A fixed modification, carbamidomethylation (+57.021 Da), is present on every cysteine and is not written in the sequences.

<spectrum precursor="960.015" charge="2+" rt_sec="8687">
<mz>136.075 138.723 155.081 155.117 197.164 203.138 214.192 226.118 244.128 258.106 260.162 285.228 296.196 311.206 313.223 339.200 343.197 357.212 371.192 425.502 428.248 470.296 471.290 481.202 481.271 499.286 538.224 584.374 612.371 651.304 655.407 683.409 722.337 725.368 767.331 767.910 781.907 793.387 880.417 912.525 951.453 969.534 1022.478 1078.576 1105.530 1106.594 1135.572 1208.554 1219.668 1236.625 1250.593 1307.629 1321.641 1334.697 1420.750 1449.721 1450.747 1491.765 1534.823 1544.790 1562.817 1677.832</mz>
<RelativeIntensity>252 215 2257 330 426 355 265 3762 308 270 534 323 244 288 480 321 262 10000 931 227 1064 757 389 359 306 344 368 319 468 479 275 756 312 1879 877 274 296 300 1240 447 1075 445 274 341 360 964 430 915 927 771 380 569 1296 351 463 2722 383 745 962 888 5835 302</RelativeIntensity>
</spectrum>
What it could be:
- KIADALASAAGHLDDLPGAL	0.99
Modified residues: none; Molecular formula: C84H139N23O28; Matched intensity: 78%; Bond coverage: 15 of 19; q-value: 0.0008; Specificity: one end was not made by the enzyme; Order not fixed by the main ion series: K1-I2, S8-A10, A19-L20
Marked peaks:
155.081: internal PG
203.138: y2+
214.192: a2+
226.118: internal PGA
258.106: internal ADA
260.162: y3+
285.228: a3+
296.196: b3-NH3+
313.223: b3+
339.200: y4-H2O+
343.197: internal ALAS
357.212: y4+
371.192: internal IADA
428.248: b4+
470.296: y5+
471.290: a5+
481.202: internal HLDD
481.271: b5-H2O+
499.286: b5+
584.374: a6+
612.371: b6+
655.407: a7+
683.409: b7+
725.368: b15++
781.907: b16++
912.525: b10+
969.534: b11+
1106.594: b12+
1219.668: b13+
1236.625: y13+
1334.697: b14+
1420.750: y15+
1449.721: b15+
1491.765: y16+
1534.823: a16+
1544.790: b16-H2O+
1562.817: b16+
1677.832: y18+

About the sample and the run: Enzyme: trypsin. Instrument | Q Exactive Plus.